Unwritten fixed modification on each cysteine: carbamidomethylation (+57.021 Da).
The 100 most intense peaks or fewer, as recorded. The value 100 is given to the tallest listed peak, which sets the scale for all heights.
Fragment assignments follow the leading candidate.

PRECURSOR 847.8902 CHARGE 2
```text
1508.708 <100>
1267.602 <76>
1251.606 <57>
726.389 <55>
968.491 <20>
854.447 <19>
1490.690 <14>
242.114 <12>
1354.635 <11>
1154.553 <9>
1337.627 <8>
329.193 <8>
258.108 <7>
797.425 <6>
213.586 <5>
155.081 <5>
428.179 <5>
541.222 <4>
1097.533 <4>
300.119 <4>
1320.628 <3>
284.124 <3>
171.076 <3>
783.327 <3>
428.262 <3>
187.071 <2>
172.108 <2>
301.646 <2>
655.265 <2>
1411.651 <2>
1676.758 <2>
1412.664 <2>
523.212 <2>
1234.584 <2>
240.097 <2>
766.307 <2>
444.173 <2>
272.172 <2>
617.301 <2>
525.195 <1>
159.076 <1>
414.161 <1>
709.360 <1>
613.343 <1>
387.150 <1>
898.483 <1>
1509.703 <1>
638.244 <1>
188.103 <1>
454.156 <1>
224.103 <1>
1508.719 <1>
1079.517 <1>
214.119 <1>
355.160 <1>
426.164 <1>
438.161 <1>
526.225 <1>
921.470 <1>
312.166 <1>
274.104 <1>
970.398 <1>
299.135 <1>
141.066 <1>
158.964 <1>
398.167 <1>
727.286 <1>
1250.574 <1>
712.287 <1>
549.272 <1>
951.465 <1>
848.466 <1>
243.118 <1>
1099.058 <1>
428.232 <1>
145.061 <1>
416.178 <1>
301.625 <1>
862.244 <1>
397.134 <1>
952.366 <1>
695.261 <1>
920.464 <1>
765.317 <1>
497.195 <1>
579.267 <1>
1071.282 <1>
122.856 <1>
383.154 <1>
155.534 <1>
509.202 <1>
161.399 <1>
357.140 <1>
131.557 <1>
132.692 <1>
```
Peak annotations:
145.061 int(GS)
155.081 int(PG)
159.076 a2
171.076 int(P[+15.9949]G)
187.071 b2
224.103 int(PGS-H2O)
240.097 int(GSP[+15.9949]-H2O)
242.114 int(PGS)
243.118 int(PGS) M+1
258.108 int(GSP[+15.9949])
272.172 y2
284.124 b3
299.135 int(P[+15.9949]GQ)
300.119 int(P[+15.9949]GE)
312.166 y3-NH3
329.193 y3
355.160 int(PGSP[+15.9949])
387.150 int(SP[+15.9949]GE)
414.161 int(P[+15.9949]GEN)
428.179 b5
428.262 y4
523.212 b6-H2O
541.222 b6
549.272 y11++
613.343 y6
709.360 y7-NH3
726.389 y7
727.286 b8
797.425 y8
854.447 y9
951.465 y10-NH3
952.366 b11-NH3
968.491 y10
1079.517 y11-H2O
1097.533 y11
1154.553 y12
1250.574 y13-NH3
1267.602 y13
1354.635 y14
1411.651 y15
1412.664 y15 M+1
1490.690 y16-H2O
1508.708 y16
1509.703 y16 M+1
Sequence: GEPGSP[+15.9949]GENGAP[+15.9949]GQVGPR
Posterior probability: 0.65
Alternative assignments: none

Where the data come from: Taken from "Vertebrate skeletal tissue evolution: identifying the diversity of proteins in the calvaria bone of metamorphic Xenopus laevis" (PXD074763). Sample origin: Xenopus laevis. Stage NF60 calvaria cleaned with collagenase/trypsin and dried, chondroitinase-treated, then extracted sequentially with 4 M guanidine (E1) and 0.5 M EDTA (E2). SP3 cleanup and trypsin digestion, reversed-phase nanoLC on UltiMate 3000 with Q Exactive HF-X, HCD. Sample conditions: material: calvaria bone (frontoparietal); time: stage NF60 (metamorphic tadpole). The proteins had been digested by trypsin. Recorded on Q Exactive HF-X. Peaks come from MaxQuant's processed lists, in which most multiply charged fragments are given as 1+.